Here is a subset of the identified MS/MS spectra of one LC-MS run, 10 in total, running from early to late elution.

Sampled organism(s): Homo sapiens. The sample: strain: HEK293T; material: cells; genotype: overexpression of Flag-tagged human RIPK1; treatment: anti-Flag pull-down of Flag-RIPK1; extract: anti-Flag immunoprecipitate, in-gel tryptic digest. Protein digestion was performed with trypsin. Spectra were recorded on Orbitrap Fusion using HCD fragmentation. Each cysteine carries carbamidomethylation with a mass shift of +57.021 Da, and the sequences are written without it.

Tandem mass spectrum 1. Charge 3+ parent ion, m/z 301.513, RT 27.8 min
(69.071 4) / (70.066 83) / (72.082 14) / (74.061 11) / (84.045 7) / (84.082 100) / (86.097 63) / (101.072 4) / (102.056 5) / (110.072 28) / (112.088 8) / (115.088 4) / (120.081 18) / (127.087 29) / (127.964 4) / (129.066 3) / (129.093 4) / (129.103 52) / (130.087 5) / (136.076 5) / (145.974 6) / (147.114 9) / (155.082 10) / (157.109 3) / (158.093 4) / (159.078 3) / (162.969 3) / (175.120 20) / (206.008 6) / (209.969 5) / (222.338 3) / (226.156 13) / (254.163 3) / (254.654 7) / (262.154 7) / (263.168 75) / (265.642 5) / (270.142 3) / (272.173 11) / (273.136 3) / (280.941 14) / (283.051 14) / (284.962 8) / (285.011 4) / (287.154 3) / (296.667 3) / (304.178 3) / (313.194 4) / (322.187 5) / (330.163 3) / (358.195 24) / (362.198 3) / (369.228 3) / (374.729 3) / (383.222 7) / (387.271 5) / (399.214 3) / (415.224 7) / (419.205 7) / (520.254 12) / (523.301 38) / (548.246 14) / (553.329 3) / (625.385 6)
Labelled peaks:
  175.120 y1
  272.173 y2
  369.228 y3
  523.301 y5
  262.154 y5++
  374.729 y7++
  155.082 b2
  157.109 y1-H2O
  158.093 y1-NH3
  254.163 y2-H2O
  127.087 a2
  70.066 Imm-P
  84.082 Imm-K-NH3
  112.088 Imm-R-NH3
Assignment: GPPKPGPPR (95%)

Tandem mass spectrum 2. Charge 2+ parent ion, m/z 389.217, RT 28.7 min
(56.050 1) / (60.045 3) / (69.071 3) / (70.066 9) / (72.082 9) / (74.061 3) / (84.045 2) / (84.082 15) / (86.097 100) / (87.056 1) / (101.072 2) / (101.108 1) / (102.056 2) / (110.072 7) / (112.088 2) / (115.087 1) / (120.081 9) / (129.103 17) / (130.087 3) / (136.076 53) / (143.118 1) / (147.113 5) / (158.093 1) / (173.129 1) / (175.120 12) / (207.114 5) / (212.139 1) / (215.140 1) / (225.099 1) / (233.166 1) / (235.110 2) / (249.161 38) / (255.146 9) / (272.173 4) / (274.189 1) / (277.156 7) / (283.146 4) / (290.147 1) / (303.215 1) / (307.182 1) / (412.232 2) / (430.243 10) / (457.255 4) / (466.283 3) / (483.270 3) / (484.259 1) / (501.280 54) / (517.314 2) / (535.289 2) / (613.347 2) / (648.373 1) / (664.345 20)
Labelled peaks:
  175.120 y1
  272.173 y2
  430.243 y4
  501.280 y5
  664.345 y6
  277.156 b2
  158.093 y1-NH3
  255.146 y2-NH3
  412.232 y4-H2O
  207.114 y4-NH3++
  483.270 y5-H2O
  249.161 a2
  235.110 internal-YA
  70.066 Imm-P
  74.061 Imm-T
  86.097 Imm-L/I
  112.088 Imm-R-NH3
  136.076 Imm-Y
Assignment: IYAGTPR (99%)

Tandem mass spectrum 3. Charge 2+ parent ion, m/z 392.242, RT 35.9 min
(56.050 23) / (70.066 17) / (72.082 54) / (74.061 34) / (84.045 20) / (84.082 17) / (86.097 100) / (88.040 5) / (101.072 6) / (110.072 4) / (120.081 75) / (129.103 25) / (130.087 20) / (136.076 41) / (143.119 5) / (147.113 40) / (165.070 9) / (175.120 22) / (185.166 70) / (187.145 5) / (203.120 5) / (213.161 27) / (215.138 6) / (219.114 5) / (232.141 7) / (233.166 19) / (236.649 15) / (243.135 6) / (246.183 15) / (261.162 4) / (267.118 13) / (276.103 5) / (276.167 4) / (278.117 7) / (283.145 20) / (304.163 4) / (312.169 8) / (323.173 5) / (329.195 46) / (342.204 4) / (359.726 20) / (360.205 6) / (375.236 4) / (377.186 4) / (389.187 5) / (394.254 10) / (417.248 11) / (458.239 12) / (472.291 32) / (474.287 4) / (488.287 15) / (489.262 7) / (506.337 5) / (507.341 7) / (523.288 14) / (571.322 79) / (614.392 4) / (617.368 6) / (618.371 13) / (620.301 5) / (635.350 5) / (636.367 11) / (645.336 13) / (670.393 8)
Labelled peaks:
  175.120 y1
  232.141 y2
  329.195 y3
  458.239 y4
  571.322 y5
  670.393 y6
  213.161 b2
  312.169 y3-NH3
  185.166 a2
  215.138 internal-LE-CO
  243.135 internal-LE
  342.204 internal-VLE
  70.066 Imm-P
  72.082 Imm-V
  84.045 Imm-E-H2O
  86.097 Imm-L/I
Assignment: LVLEPGR (99%)

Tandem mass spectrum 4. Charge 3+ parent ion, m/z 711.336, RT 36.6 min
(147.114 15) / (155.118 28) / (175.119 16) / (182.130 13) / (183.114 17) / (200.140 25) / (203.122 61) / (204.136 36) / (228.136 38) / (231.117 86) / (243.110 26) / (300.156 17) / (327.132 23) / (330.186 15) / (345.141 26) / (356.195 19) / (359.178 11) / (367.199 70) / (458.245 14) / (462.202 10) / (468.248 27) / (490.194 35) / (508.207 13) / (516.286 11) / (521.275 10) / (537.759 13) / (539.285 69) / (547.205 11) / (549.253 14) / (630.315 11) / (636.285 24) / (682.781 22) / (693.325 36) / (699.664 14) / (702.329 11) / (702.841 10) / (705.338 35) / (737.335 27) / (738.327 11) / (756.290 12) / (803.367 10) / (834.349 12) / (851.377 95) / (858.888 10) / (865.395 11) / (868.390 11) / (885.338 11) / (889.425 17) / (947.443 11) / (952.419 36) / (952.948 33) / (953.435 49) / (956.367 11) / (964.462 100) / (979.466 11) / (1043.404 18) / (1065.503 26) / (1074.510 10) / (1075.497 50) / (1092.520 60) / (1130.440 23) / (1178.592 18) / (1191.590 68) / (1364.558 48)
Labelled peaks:
  175.119 y1
  756.290 y5
  885.338 y6
  956.367 y7
  1043.404 y8
  1130.440 y9
  1364.558 y11
  682.781 y11++
  803.367 y13++
  952.948 y16++
  228.136 b2
  979.466 b17++
  858.888 y14-H2O++
  200.140 a2
  705.338 parent-H2O+++
Assignment: QVGLELKPHSSAECNFCR (90%)

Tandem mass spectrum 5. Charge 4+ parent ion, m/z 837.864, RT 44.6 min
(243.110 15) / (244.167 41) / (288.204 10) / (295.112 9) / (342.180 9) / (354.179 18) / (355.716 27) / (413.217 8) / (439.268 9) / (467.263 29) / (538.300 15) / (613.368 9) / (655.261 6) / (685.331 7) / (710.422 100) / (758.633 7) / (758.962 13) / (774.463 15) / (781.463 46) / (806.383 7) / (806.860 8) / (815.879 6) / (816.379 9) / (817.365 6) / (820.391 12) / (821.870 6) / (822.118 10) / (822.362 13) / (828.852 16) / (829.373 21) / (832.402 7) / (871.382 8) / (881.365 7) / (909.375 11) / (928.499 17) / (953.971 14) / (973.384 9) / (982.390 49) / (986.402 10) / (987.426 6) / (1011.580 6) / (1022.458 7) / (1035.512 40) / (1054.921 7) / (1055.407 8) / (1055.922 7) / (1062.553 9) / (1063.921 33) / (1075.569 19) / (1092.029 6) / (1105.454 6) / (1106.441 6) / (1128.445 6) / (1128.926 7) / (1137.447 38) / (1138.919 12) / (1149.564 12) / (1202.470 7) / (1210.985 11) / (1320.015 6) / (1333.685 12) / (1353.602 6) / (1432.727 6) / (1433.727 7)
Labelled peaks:
  244.167 y2
  613.368 y7
  710.422 y8
  355.716 y8++
  781.463 y9
  928.499 y10
  1075.569 y11
  1022.458 y28+++
  871.382 b8
  986.402 b9
  881.365 b16++
  982.390 b18++
  655.261 b18+++
  1063.921 b19++
  1137.447 b20++
  758.633 b20+++
  1210.985 b21++
  1320.015 b23++
  973.384 b18-H2O++
  1054.921 b19-H2O++
  1055.407 b19-NH3++
  1128.445 b20-H2O++
  1128.926 b20-NH3++
  1202.470 b21-NH3++
  821.870 parent-CH4SO++++
  295.112 internal-M[+15.9949]F
  354.179 internal-PGAGA
  467.263 internal-PGAGAI
  758.962 b20+++ 13C
  822.118 parent-CH4SO++++ 13C
  822.362 parent-CH4SO++++ 13C2
Assignment: APDTNKEDDSKDNDSESDYM[+15.9949]FM[+15.9949]APGAGAIPK (90%)

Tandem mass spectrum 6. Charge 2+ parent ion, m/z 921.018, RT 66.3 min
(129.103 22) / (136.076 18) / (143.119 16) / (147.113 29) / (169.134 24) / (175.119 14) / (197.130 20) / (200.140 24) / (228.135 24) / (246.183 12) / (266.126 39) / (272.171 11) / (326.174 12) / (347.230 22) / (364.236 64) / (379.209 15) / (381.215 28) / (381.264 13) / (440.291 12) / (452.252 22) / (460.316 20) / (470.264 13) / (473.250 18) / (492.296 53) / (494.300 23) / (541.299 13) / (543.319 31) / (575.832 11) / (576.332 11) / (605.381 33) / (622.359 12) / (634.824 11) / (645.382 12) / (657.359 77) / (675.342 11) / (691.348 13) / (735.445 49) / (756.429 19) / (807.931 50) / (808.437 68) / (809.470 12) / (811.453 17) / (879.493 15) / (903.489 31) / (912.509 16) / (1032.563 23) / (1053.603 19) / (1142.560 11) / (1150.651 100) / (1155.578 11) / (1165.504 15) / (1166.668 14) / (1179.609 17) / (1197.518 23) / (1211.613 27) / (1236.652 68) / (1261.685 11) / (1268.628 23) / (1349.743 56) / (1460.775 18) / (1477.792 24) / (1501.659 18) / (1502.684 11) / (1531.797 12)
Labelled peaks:
  147.113 y1
  246.183 y2
  347.230 y3
  460.316 y4
  1032.563 y9
  1236.652 y11
  1349.743 y12
  1477.792 y13
  807.931 y14++
  364.236 b3
  492.296 b4
  605.381 b5
  809.470 b7
  1268.628 b11
  634.824 b11++
  129.103 y1-H2O
  1460.775 y13-NH3
  645.382 b6-NH3
  912.509 parent-NH3++
  379.209 internal-LHQ
  808.437 y14++ 13C
Assignment: LLHQLGFSDEQILTVK (99%)

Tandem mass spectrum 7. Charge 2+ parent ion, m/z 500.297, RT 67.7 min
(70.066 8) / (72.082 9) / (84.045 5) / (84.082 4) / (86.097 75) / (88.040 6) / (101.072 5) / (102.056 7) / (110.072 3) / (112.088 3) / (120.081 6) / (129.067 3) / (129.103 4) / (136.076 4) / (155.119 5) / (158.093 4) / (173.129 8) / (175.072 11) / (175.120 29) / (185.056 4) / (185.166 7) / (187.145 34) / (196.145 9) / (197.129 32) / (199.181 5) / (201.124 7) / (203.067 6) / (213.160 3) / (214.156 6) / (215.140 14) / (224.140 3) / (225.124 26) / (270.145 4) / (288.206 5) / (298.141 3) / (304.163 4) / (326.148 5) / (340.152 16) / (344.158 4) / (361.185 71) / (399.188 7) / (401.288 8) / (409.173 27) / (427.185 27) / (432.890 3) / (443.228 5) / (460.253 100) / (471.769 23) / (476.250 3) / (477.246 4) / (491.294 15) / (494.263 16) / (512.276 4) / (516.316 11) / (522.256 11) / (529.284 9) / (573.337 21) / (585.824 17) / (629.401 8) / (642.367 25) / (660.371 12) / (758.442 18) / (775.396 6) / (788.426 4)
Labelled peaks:
  175.120 y1
  288.206 y2
  401.288 y3
  516.316 y4
  629.401 y5
  758.442 y6
  158.093 y1-NH3
  224.140 b2-H2O
  225.124 b2-NH3
  101.072 a1
  214.156 a2
  491.294 parent-H2O++
  84.045 Imm-E-H2O
  86.097 Imm-L/I
  88.040 Imm-D
  102.056 Imm-E
  112.088 Imm-R-NH3
Assignment: QIELDLLR (99%)

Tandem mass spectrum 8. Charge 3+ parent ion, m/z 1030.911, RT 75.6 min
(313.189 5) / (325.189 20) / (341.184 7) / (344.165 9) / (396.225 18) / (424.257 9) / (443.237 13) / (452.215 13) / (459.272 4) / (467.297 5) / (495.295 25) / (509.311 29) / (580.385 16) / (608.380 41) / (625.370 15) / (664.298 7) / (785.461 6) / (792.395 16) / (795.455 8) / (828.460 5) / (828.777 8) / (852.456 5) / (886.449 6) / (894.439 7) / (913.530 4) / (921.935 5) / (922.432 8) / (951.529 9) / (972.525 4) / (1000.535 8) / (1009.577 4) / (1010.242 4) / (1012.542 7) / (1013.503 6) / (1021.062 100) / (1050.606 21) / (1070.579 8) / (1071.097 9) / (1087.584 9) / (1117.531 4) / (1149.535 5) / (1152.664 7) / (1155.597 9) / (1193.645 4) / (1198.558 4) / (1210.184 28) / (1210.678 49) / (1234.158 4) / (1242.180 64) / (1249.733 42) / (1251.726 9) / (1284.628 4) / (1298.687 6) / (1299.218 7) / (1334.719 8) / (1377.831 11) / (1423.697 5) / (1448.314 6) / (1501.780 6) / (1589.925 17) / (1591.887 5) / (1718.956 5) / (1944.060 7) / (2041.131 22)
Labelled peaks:
  1152.664 y11
  1249.733 y12
  625.370 y12++
  1377.831 y13
  1589.925 y15
  795.455 y15++
  1718.956 y16
  1944.060 y18
  972.525 y18++
  2041.131 y19
  1021.062 y19++
  1070.579 y20++
  1193.645 y22++
  1242.180 y23++
  424.257 b4
  495.295 b5
  608.380 b6
  852.456 b8
  951.529 b9
  1050.606 b10
  1012.542 y19-NH3++
  1210.184 y23-CH4SO++
  467.297 a5
  580.385 a6
  1009.577 parent-CH4SO+++
  313.189 internal-QAL
  325.189 internal-PVQ
  341.184 internal-PDK
  344.165 internal-PM[+15.9949]V
  396.225 internal-PVQA
  443.237 internal-PM[+15.9949]VV
  452.215 internal-PPQE
  509.311 internal-PVQAL
  664.298 internal-PPQEPD
  1210.678 y23-CH4SO++ 13C
Assignment: VPVQALPM[+15.9949]VVPPQEPDKPPANVATTLPIR (90%)

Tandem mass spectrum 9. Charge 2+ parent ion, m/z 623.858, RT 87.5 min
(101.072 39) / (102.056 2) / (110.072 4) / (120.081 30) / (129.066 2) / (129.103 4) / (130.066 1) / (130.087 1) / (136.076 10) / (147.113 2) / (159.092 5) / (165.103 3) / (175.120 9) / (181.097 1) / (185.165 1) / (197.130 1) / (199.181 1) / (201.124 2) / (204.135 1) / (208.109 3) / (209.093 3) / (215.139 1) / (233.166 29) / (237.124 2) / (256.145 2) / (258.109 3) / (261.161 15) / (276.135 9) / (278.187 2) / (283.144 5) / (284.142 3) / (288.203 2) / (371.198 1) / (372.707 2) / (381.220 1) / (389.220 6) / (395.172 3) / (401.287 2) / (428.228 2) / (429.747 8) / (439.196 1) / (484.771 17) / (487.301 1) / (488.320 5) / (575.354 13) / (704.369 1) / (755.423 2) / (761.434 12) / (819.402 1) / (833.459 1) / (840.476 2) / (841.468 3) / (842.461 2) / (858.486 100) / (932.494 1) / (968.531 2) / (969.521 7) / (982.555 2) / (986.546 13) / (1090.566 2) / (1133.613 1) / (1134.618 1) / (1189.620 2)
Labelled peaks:
  175.120 y1
  288.203 y2
  401.287 y3
  488.320 y4
  575.354 y5
  761.434 y6
  381.220 y6++
  858.486 y7
  429.747 y7++
  986.546 y8
  1133.613 y9
  261.161 b2
  389.220 b3
  372.707 y6-NH3++
  840.476 y7-H2O
  841.468 y7-NH3
  968.531 y8-H2O
  969.521 y8-NH3
  484.771 y8-H2O++
  233.166 a2
  201.124 internal-SL
  256.145 internal-PW-CO
  276.135 internal-FQ
  284.142 internal-PW
  101.072 Imm-Q
  120.081 Imm-F
  159.092 Imm-W
  1134.618 y9 13C
Assignment: LFQPWSSLLR (99%)

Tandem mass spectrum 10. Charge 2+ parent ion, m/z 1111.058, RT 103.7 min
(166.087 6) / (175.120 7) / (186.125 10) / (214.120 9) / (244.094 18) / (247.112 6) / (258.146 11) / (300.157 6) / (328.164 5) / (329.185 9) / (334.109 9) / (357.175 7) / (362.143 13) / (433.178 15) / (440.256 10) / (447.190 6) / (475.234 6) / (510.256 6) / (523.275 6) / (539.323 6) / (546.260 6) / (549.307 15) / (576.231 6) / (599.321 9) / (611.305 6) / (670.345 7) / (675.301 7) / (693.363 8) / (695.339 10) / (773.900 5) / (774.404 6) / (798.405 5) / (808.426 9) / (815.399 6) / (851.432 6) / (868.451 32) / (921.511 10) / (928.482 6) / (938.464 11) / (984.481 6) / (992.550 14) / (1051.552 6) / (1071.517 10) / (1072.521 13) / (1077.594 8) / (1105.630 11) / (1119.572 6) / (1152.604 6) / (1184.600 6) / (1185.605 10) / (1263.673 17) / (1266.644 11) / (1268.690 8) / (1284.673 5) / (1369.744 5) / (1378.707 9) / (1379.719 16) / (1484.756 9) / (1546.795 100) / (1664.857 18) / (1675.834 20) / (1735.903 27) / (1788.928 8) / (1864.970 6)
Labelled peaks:
  175.120 y1
  1077.594 y9
  1263.673 y10
  1378.707 y11
  1546.795 y13
  773.900 y13++
  1675.834 y14
  1788.928 y15
  247.112 b2
  362.143 b3
  433.178 b4
  546.260 b5
  675.301 b6
  611.305 b6-CH4SO
  300.157 internal-DAL
  334.109 internal-M[+15.9949]DA
  447.190 internal-M[+15.9949]DAL
  774.404 y13++ 13C
Assignment: VM[+15.9949]DALEPADWCQFAALIVR (90%)
Probable co-eluting peptide: DAGIEPGPDTYLALLNAYAEK (2+, m/z 1111.05): b3 244.094, y4 510.256, y6 695.339, y7 808.426, y8 921.511, y9 992.550, y10 1105.630, y11 1268.690, y12 1369.744, y16 1735.903